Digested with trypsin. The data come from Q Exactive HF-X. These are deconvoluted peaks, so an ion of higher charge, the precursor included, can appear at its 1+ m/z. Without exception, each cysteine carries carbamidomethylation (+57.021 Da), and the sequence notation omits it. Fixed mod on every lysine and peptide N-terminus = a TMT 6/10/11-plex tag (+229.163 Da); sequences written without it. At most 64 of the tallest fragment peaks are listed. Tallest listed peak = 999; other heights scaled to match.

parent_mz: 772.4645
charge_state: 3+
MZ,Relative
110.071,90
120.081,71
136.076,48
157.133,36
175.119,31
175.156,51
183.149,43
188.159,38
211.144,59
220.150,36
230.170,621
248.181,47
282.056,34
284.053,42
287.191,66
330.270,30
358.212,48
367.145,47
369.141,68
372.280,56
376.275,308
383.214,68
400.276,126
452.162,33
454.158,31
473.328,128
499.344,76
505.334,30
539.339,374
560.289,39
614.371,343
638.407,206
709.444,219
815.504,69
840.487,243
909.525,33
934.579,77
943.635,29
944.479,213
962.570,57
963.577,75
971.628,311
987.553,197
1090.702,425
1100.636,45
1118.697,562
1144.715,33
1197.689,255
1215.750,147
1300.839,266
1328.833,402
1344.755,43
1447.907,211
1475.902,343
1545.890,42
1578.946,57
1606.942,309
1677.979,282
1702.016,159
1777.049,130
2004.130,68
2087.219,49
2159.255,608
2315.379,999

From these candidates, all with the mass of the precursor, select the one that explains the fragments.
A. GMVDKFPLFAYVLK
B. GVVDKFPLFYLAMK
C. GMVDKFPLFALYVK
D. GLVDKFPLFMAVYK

D. Number of matched b and y ions: 2 for A, 2 for B, 4 for C and 22 for D.

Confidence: secure
Ion assignments: 376.275 y1, 539.339 y2, 638.407 y3, 709.444 y4, 840.487 y5, 987.553 y6, 1100.636 y7, 1197.689 y8, 1344.755 y9, 1702.016 y10, 287.191 b1, 400.276 b2, 499.344 b3, 614.371 b4, 971.628 b5, 1118.697 b6, 1215.750 b7, 1328.833 b8, 1475.902 b9, 1606.942 b10, 1677.979 b11, 1777.049 b12, 372.280 a2, 943.635 a5, 1090.702 a6, 1300.839 a8, 1447.907 a9, 1578.946 a10, 2315.379 prec, 183.149 internal PL-CO, 211.144 internal PL, 358.212 internal FPL, 505.334 internal KF, 560.289 internal PLFMA, 120.081 imm(F), 136.076 imm(Y), 230.170 cleaved tag